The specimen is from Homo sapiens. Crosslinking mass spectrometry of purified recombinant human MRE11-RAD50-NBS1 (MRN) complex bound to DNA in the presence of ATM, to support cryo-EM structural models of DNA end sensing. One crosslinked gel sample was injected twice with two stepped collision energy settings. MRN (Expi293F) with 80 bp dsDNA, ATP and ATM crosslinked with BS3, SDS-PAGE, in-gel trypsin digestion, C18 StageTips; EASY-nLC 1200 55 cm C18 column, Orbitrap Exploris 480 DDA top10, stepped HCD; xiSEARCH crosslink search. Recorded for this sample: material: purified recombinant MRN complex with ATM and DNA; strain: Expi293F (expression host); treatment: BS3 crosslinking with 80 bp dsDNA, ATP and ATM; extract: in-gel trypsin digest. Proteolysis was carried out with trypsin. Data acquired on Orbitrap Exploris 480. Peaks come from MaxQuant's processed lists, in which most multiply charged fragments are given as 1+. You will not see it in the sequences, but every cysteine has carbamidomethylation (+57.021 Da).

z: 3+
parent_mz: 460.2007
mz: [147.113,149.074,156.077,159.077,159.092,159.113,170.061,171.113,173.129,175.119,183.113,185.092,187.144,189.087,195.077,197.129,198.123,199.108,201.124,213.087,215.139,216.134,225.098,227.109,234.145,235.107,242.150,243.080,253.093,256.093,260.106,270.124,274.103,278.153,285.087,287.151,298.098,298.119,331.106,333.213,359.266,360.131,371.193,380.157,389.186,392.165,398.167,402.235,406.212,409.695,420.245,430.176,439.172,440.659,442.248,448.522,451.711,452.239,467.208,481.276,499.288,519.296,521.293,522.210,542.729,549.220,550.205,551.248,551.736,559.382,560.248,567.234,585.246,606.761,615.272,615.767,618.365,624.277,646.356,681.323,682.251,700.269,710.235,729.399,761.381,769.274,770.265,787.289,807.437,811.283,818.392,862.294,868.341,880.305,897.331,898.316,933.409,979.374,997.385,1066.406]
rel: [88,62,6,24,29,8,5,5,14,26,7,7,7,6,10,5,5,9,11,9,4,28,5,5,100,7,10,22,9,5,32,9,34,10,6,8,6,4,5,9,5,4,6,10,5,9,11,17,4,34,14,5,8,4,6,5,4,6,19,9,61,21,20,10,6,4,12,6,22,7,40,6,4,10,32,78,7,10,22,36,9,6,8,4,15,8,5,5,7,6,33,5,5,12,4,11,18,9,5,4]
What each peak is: y1+ +K at 147.113 | y2+ +S at 234.145 | y3+ +V at 333.213 | y4+ +S at 420.245 | y5+ +T at 521.293 | y6+ +C at 681.323 | y7++ +H at 409.695 | y8+ +D at 933.409 | y8++ at 467.208 | y9++ +W at 560.248 | y10++ +Q at 624.277 | b2+ +MQ at 260.106 | y2-H2O+ at 216.134 | y4-H2O+ at 402.235 | y9-H2O++ at 551.248 | y9-NH3++ at 551.736 | y10-H2O++ at 615.272 | y10-NH3++ at 615.767 | b2-NH3+ at 243.080 | internal TS at 189.087 | internal DH-CO at 225.098 | internal DH at 253.093 | internal HC at 298.098 | internal QWD at 430.176 | internal WDH at 439.172 | internal QWDH at 567.234 | Imm-W at 159.092
Putative peptide: MQWDHCTSVSK
Posterior probability: 0.99
Mods: only the fixed ones; Formula: C57H87N17O19S2; Precursor error: -0.2 ppm; Matched intensity: 48%; Cleavages seen: 10 of 10; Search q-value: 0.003; Source protein: Serine-protein kinase ATM (ATM, Q13315); Protein positions: 2107-2117; Organism: Homo sapiens; Residues the ladder does not order: none